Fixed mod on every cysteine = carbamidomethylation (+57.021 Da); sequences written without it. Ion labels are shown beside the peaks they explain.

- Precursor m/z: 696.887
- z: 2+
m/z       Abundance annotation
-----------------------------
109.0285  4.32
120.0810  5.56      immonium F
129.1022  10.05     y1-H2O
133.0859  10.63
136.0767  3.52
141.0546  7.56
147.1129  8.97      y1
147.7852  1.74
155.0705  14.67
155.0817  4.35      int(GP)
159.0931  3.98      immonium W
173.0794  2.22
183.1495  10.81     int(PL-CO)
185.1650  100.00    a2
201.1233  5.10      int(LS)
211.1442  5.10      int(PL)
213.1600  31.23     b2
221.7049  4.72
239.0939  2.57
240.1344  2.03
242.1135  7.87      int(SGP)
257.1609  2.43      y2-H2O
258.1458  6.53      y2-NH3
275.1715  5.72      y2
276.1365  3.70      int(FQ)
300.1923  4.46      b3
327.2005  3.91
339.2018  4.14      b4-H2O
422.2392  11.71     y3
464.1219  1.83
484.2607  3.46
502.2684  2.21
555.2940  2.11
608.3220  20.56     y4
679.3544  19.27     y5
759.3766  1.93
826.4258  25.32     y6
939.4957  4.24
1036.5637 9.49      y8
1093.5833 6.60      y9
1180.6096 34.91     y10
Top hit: VLSGPLFAWFQK
Match probability: 99%
Formula: C70H101N15O15
Monoisotopic mass: 1391.7602 Da
Bonds covered: 9 of 11
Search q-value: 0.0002
Residues whose order the peaks leave open: V1-L2, P5-L6

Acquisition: Digestion of the proteins employed trypsin. MS instrument: Orbitrap Fusion. The software merged each recognised isotope cluster into one peak at charge 1.